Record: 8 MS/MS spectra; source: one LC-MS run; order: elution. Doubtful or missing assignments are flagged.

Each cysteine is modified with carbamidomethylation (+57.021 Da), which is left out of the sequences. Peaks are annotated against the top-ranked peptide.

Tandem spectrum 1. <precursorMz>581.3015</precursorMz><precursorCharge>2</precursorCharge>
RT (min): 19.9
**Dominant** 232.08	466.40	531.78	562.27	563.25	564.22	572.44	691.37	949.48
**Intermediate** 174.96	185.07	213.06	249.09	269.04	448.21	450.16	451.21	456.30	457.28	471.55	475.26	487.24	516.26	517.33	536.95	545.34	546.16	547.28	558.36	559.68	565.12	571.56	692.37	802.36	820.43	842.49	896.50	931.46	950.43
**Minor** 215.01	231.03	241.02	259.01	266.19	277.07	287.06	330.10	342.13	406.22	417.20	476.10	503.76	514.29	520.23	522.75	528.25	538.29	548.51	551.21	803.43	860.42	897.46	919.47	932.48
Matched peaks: a2 at 185.07, b2 at 213.06, b3 at 342.13, y4 at 448.21, y8-H2O^2 at 466.40, y8^2 at 475.26, y9-H2O^2 at 522.75, y9^2 at 531.78, b9^2 at 536.95, y5-H2O at 558.36, precursor-H2O^2 at 572.44, y6 at 691.37, y6 isotope at 692.37, y7-H2O at 802.36, y7 at 820.43, b7 at 842.49, y8-H2O at 931.46, y8 at 949.48, y8 isotope at 950.43
Interpretation: VLEEN[+0.9840]KKTEA
Confidence: 98%
Precursor neutral mass: 1160.588 Da

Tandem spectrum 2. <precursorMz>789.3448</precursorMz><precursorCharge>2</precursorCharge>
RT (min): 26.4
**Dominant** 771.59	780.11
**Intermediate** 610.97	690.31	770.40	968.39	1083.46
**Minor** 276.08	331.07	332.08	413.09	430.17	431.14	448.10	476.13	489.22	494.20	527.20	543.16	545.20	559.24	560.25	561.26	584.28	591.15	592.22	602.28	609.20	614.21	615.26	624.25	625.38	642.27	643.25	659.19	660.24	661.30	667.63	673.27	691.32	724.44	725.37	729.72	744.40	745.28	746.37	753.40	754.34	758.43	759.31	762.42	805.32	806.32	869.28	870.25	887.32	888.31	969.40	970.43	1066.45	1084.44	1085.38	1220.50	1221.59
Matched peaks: y2 at 276.08, b4 at 494.20, y4 at 527.20, b5-H2O at 591.15, b5 at 609.20, y9^2 at 610.97, y10^2 at 667.63, y5-NH3 at 673.27, y5 at 690.31, y5 isotope at 691.32, b6-H2O at 754.34, precursor-H2O^2 at 780.11, y6 at 805.32, y6 isotope at 806.32, b7-H2O at 869.28, b7 at 887.32, b7 isotope at 888.31, y7 at 968.39, y7 isotope at 969.40, y8-NH3 at 1066.45, y8 at 1083.46, y8 isotope at 1084.44, y9 at 1220.50, y9 isotope at 1221.59
Interpretation: ENIHDYDYNHTR isolated at M+1
Confidence: 99%
Precursor neutral mass: 1576.675 Da (M+1 peak)

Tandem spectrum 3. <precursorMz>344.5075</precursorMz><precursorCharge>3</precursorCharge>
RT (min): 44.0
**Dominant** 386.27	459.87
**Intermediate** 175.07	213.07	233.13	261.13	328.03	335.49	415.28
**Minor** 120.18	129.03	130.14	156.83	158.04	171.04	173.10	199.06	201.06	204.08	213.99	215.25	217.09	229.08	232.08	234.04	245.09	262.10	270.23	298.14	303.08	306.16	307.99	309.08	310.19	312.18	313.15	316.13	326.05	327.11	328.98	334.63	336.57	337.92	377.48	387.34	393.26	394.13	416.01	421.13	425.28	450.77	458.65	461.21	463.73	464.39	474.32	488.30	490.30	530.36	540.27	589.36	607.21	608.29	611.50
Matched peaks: imm(F) at 120.18, y1 at 175.07, y3^2 at 213.07, a2 at 233.13, b2 at 261.13, y5^2 at 306.16, y2 at 312.18, y6-H2O^2 or y6-NH3^2 at 377.48, y6^2 at 386.27, a3 at 393.26, b3 at 421.13, y7^2 at 459.87, y4 at 540.27, b5 at 607.21, b5 isotope at 608.29
Interpretation: IFCADLHR
Confidence: 99%
Precursor neutral mass: 1030.501 Da

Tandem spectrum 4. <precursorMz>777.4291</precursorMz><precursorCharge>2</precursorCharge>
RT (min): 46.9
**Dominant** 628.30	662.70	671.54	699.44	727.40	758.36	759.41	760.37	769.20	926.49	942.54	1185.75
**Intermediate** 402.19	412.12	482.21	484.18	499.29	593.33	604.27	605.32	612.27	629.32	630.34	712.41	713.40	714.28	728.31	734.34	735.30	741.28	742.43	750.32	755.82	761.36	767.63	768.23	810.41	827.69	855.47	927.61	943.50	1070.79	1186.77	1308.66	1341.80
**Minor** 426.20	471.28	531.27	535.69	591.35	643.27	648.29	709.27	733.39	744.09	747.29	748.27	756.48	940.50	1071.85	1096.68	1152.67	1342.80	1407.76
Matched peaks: y4 at 402.19, b5 at 484.18, y5 at 531.27, y11^2 at 593.33, b6 at 612.27, y6 at 628.30, y6 isotope at 629.32, y13^2 at 671.54, y7 at 699.44, b7-H2O at 709.27, b7 at 727.40, y8-NH3 at 810.41, y8 at 827.69, b8 at 855.47, b9 at 926.49, b9 isotope at 927.61, y9 at 942.54, y9 isotope at 943.50, y10 at 1070.79, y10 isotope at 1071.85, b11 at 1152.67, y11 at 1185.75, y11 isotope at 1186.77, b13 at 1308.66, y13 at 1341.80, y13 isotope at 1342.80, b14 at 1407.76
Interpretation: VIGVDKDQAPEGVVK
Confidence: 99%
Precursor neutral mass: 1552.844 Da

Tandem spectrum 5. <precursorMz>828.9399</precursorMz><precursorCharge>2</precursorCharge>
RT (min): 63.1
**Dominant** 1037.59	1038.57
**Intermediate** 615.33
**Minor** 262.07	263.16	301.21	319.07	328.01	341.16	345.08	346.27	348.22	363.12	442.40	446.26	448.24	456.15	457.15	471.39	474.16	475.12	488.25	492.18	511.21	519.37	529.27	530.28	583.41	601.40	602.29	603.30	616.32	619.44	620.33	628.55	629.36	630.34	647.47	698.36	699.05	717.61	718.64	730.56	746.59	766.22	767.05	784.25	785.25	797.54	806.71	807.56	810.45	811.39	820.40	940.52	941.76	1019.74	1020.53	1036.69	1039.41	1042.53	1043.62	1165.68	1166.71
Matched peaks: b2 at 262.07, b3-H2O at 345.08, b3 at 363.12, b4-H2O at 474.16, b4 at 492.18, y9^2 at 519.37, y10^2 at 583.41, b5-H2O at 602.29, y5 at 615.33, y5 isotope at 616.32, b5 at 620.33, y12^2 at 698.36, y8 at 940.52, y9 at 1037.59, y9 isotope at 1038.57, b9 at 1042.53, b9 isotope at 1043.62, y10 at 1165.68, y10 isotope at 1166.71
Interpretation: FNTEKPPLN[+0.9840]NVNIR
Confidence: 98%
Precursor neutral mass: 1655.865 Da

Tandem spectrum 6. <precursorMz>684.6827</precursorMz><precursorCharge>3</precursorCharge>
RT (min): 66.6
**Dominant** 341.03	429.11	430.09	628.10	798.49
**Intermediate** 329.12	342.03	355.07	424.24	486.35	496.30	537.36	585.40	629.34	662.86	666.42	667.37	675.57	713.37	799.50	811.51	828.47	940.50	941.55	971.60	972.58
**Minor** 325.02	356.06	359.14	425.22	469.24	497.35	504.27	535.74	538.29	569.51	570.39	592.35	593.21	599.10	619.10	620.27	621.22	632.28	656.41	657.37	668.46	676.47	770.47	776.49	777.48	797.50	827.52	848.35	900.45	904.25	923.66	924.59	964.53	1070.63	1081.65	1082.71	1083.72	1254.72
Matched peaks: y3 at 359.14, y8^2 at 486.35, y4 at 496.30, y4 isotope at 497.35, y9^2 at 535.74, y11^2 at 628.10, a6 at 657.37, b6-H2O at 667.37, b6-H2O isotope at 668.46, y12-H2O^2 at 675.57, b7 at 798.49, b7 isotope at 799.50, y7 at 811.51, b16^2 at 904.25, b9-H2O at 964.53, y8 at 971.60, y8 isotope at 972.58, y9 at 1070.63, b10 at 1081.65, y11 at 1254.72
Interpretation: RNELN[+0.9840]GIPSVCESVHIAR
Confidence: 40%
Precursor neutral mass: 2051.026 Da

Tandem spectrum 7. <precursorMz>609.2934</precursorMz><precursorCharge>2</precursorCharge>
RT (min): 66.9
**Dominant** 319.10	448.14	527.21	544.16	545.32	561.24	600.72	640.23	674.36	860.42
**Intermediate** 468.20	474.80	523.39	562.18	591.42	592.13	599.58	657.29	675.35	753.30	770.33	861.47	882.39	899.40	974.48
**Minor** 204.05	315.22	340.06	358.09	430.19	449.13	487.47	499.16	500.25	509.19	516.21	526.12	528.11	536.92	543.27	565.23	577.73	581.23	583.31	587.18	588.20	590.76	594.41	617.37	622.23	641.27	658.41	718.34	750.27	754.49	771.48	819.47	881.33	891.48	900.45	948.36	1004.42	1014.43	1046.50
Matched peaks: y2 at 204.05, y3 at 319.10, b4-H2O at 340.06, b4 at 358.09, y4-H2O at 430.19, y4 at 448.14, y4 isotope at 449.13, a5 at 516.21, y9^2 at 523.39, b5-H2O at 526.12, y5-H2O at 543.27, b5 at 544.16, y5 at 561.24, y5 isotope at 562.18, precursor-H2O^2 at 600.72, b6-NH3 at 640.23, b6-NH3 isotope at 641.27, b6 at 657.29, b6 isotope at 658.41, y6 at 674.36, y6 isotope at 675.35, b7-NH3 at 753.30, b7-NH3 isotope at 754.49, b7 at 770.33, b7 isotope at 771.48, y7 at 860.42, y7 isotope at 861.47, b8-H2O at 881.33, b8-NH3 at 882.39, b8 at 899.40, b8 isotope at 900.45, y8 at 974.48, b9 at 1014.43
Interpretation: GDANWIIEN[+0.9840]GK
Confidence: 99%
Precursor neutral mass: 1216.572 Da

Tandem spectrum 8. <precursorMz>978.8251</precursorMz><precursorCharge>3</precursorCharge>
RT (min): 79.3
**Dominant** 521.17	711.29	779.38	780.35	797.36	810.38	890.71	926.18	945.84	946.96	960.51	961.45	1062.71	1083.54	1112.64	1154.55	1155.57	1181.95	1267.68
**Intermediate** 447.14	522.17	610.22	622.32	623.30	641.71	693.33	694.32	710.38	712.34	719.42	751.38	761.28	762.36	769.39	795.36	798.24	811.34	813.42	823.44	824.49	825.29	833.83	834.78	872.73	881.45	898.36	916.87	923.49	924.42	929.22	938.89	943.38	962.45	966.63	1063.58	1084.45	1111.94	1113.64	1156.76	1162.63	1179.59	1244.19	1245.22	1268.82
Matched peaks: y4 at 447.14, y5 at 610.22, b6-NH3 or y6-H2O at 693.33, b6 at 710.38, y6 at 711.29, y6 isotope at 712.34, b13^2 at 769.39, y7 at 810.38, y7 isotope at 811.34, b7 at 823.44, b14^2 at 833.83, b15^2 at 890.71, y8 at 923.49, b16^2 at 926.18, b18^2 at 1062.71, y9 at 1083.54, y9 isotope at 1084.45, y10 at 1154.55, y10 isotope at 1155.57, b20^2 or b10-NH3 at 1162.63, b10 at 1179.59, b21^2 at 1244.19, y11 at 1267.68, y11 isotope at 1268.82
Interpretation: IKTDDHIELNKETEIACLVTYGNEK isolated at M+1
Confidence: 99%
Precursor neutral mass: 2933.453 Da (M+1 peak)

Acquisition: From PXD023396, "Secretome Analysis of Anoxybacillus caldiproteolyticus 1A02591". The biological source of the sample is Thermaerobacillus caldiproteolyticus. Digest: trypsin. Measured on LTQ Orbitrap Elite (CID). Fragments were measured at unit resolution, so match them within 0.5 m/z.